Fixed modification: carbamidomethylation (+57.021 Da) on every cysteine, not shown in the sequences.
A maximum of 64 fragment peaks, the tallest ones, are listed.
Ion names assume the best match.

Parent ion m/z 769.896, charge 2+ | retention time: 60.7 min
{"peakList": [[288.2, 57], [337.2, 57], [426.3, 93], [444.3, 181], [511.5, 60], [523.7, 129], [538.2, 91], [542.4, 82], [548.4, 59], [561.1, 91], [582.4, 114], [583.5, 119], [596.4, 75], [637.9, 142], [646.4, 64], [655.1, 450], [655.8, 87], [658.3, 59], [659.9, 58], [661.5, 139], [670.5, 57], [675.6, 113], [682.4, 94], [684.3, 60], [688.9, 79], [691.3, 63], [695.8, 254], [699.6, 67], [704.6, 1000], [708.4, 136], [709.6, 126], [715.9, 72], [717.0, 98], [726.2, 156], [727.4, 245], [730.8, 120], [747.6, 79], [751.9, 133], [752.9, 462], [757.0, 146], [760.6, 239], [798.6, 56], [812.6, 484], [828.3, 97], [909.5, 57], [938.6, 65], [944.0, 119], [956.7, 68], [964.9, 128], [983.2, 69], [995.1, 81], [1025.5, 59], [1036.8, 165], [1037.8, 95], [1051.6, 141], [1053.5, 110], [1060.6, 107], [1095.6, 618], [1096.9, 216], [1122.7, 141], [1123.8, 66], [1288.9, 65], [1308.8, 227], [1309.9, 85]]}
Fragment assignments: [(1095.6, "y10"), (812.6, "y7"), (727.4, "b8"), (1308.8, "b13"), (444.3, "b5"), (1051.6, "b11"), (1122.7, "b12"), (583.5, "y5-H2O"), (426.3, "b5-H2O"), (1309.9, "b13 M+1"), (1123.8, "b12 M+1"), (938.6, "b10")]
First choice: AEATAPDAPNIAWVL [high, 99%]
Modified residues: none | Elemental formula: C70H107N17O22 | Calculated monoisotopic mass: 1537.7777 Da | Share of listed intensity explained: 26% | Backbone bonds with an ion: 6 of 14 | Protein: Exported protein, putative (ACA1_207480, L8H0M4) | Taxon: Acanthamoeba castellanii | Precursor neutral mass: 1537.777 Da | Peptide ends: one end was not made by the enzyme | Order not fixed by the main ion series: A1-A5, P6-A8, P9-N10, V14-L15

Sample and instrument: Sample origin: Acanthamoeba castellanii. The study characterises extracellular vesicles released by the free-living amoeba Acanthamoeba castellanii and tests their effects on host cells. Vesicles purified from culture supernatant were profiled by label-free LC-MS/MS proteomics in a single run. Sample conditions: strain: ATCC 30010; material: extracellular vesicles from culture supernatant; medium: PYG medium (proteose peptone yeast extract glucose); extract: exosome-like vesicle protein, trypsin digest, desalted. Enzymatic digestion was performed using trypsin. The spectra come from LTQ Orbitrap, and fragmentation was by CID. Low-resolution MS/MS; allow 0.5 m/z on fragment masses.